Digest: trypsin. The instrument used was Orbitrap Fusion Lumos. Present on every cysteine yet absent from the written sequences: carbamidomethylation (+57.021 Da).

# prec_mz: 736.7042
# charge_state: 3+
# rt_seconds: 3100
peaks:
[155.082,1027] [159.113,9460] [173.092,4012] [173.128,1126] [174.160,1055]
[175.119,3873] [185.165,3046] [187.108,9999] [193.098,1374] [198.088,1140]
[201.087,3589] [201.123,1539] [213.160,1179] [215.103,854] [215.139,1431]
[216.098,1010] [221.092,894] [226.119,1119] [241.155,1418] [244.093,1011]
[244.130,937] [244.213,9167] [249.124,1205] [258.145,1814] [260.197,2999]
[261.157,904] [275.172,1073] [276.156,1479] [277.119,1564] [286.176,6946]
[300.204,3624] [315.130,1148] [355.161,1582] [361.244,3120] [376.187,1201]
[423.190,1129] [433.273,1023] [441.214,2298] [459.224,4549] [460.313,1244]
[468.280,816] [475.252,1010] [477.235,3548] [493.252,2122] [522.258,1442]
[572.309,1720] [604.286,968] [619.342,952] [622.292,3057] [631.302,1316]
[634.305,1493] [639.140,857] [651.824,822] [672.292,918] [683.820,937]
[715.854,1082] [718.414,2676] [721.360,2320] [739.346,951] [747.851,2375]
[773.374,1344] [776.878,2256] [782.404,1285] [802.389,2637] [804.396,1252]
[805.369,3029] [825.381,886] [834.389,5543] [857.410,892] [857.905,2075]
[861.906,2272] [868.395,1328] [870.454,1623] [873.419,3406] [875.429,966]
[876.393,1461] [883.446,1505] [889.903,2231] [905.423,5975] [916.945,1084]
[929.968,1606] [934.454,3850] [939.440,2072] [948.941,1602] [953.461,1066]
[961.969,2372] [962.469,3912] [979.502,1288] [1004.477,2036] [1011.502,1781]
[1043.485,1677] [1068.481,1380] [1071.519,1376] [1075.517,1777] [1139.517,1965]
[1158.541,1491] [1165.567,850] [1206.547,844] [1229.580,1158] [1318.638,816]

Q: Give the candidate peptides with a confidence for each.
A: SVVLSIDGAHASHPTVDVM[+15.9949]EK
Confidence: 0.99

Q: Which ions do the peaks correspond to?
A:
b2	187.108
a2	159.113
b3	286.176
y17 2+	905.423
y8-NH3 2+	459.224
y18 2+ M+1	962.469
y8	934.454
y17-CH4SO 2+	873.419
y15 2+	805.369
y14 2+	747.851
y18 2+	961.969
y16 2+	861.906
y2-H2O	258.145
y19 2+	1011.502
y8-CH4SO	870.454
y18-CH4SO 2+	929.968
y10	1158.541
y2	276.156
y4	522.258
y9	1071.519
y19-CH4SO 2+	979.502
y11	1229.580
y3	423.190
y14-CH4SO 2+	715.854
y18-NH3 2+	953.461
internal DGA	244.093
y14-NH3 2+	739.346
y12 2+	683.820
y12-CH4SO 2+	651.824
b5-H2O	468.280
Probable co-eluting peptide: AENTQDGIDKAEAM[+15.9949]VEFNGR (3+, m/z 737.67): y1 175.119, b2 201.087, b3 315.130, y4 493.252, y5 622.292, y6 721.360, y7 868.395, y8 939.440, y9 1068.481, y10 1139.517